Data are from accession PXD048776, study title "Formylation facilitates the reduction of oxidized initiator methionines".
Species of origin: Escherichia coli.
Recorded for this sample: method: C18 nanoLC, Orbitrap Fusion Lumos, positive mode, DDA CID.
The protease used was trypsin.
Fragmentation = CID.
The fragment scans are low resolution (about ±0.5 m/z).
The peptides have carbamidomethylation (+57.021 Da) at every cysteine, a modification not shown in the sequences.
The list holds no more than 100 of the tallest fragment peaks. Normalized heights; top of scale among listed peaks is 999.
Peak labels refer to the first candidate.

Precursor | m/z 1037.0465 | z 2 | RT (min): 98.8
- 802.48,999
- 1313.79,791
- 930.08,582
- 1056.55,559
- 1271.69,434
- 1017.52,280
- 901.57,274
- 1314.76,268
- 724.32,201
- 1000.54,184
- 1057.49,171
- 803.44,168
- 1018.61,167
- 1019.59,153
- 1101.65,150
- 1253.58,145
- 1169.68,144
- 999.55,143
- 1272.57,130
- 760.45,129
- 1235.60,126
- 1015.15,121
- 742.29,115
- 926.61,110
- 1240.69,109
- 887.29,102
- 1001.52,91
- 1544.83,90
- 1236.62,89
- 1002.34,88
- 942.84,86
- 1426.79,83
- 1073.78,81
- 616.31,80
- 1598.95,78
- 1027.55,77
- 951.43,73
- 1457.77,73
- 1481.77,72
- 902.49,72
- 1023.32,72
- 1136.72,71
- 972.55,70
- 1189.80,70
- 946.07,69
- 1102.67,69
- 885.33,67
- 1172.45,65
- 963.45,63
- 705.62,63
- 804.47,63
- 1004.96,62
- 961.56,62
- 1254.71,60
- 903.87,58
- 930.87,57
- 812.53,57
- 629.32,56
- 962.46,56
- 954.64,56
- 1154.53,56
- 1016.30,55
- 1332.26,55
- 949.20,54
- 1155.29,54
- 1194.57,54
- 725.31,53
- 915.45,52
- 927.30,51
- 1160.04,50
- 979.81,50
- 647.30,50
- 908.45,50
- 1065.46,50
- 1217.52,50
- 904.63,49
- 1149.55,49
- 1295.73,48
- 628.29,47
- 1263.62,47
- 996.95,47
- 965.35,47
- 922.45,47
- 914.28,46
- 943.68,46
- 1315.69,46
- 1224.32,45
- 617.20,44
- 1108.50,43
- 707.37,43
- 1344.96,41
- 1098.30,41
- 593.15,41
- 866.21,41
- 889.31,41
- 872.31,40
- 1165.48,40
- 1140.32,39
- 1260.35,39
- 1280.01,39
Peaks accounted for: 802.48 -> y7 | 901.57 -> y8 | 1101.65 -> y10 | 1313.79 -> y12 | 1426.79 -> y13 | 1598.95 -> y15 | 647.30 -> b7 | 760.45 -> b8 | 972.55 -> b10 | 1271.69 -> b13 | 1481.77 -> b15 | 1295.73 -> y12-H2O | 629.32 -> b7-H2O | 742.29 -> b8-H2O | 1154.53 -> b12-H2O | 1253.58 -> b13-H2O | 803.44 -> y7 13C | 902.49 -> y8 13C | 1102.67 -> y10 13C | 1272.57 -> b13 13C | 1314.76 -> y12 13C
Likeliest peptide: STTGQGDLPDSIVPLFQGIK
Probability correct: 0.90
Formula: C92H149N23O31; Monoisotopic mass: 2072.0790 Da; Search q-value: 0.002; Observed mass: 2072.078 Da; Specificity: one end was not made by the enzyme